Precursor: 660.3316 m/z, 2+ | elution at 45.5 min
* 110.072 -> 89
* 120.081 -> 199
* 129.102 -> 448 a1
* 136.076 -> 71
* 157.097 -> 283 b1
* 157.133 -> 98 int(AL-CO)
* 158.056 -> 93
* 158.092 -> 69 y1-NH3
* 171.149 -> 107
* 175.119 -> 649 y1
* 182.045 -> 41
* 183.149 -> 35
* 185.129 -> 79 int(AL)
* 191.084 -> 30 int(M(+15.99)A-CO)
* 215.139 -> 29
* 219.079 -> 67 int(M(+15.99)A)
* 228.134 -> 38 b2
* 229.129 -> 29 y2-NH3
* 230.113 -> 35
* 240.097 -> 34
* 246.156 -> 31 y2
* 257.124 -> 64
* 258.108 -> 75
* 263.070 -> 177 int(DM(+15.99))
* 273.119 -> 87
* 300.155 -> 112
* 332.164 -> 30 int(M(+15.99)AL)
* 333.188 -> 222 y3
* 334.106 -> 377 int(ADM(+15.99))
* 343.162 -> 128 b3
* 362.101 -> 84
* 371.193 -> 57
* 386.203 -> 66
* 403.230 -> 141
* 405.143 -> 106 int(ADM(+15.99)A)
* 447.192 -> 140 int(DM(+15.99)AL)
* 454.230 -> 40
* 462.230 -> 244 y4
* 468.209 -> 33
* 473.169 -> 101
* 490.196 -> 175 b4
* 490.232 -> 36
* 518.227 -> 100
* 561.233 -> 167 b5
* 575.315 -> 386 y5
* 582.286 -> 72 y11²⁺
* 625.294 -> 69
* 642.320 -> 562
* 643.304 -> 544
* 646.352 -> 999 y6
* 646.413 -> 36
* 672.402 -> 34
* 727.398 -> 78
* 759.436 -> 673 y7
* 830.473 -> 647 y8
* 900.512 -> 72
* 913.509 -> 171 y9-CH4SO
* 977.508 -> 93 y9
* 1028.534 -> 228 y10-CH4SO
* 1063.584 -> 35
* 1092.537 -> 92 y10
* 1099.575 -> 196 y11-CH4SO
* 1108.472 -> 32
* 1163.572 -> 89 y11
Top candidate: (+43.01)-LADM(+15.99)ALALESAR
Confidence: fairly confident
Modifications: carbamylation on the N-terminus and oxidation on M4
Cleavages seen: 11 of 11
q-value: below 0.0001
Precursor neutral mass: 1318.649 Da

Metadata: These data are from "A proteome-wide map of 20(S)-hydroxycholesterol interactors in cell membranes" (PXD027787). The analysed material came from Mus musculus. Sample conditions: strain: NIH3T3; material: cell lysate; extract: biotinylated 20(S)-hydroxycholesterol probe pulldown. The digest was prepared with trypsin. Frag. method: HCD.